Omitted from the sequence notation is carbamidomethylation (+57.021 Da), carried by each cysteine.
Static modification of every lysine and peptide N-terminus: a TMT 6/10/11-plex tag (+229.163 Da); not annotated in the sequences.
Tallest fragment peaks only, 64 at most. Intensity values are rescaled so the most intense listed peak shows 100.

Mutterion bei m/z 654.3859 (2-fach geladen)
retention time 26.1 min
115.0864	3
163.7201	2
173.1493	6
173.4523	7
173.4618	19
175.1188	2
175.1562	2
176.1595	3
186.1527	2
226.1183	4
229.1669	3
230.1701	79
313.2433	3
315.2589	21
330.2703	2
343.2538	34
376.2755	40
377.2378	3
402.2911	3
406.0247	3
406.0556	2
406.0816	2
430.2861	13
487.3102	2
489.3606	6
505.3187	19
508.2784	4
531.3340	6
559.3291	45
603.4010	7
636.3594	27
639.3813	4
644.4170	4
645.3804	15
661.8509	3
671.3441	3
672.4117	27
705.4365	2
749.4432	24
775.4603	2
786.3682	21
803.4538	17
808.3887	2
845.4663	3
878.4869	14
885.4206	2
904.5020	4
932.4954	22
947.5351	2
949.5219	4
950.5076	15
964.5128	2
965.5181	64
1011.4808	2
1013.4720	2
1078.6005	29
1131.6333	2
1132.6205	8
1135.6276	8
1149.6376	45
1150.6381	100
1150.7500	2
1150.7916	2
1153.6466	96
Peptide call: LSEIMEK (very strong, 99%)
Mods: only the fixed ones | Measured neutral mass: 1306.757 Da | Order not fixed by the main ion series: none
Fragment annotation: 376.28 y1, 505.32 y2, 636.36 y3, 749.44 y4, 878.49 y5, 965.52 y6, 343.25 b1, 430.29 b2, 559.33 b3, 672.41 b4, 803.45 b5, 932.50 b6, 487.31 y2-H2O, 315.26 a1, 402.29 a2, 531.33 a3, 644.42 a4, 775.46 a5, 904.50 a6, 645.38 p-H2O²⁺, 230.17 cleaved tag
Likely also present: FMYDPQTDQNIK (3+), giving 489.36 y2, 508.28 b2, 603.40 y3, 671.34 b3, 786.37 b4, 947.54 y6, 1011.48 b6

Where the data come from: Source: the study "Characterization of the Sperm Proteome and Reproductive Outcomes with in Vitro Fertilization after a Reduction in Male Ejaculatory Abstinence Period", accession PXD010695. Sample species: Homo sapiens. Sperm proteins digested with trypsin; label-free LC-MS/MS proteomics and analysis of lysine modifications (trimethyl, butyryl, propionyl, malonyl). Experimental condition: material: sperm from semen; clinical group: normal. The peptides result from digestion with trypsin. The fragmentation method was HCD, and the measurements were made on Orbitrap Fusion.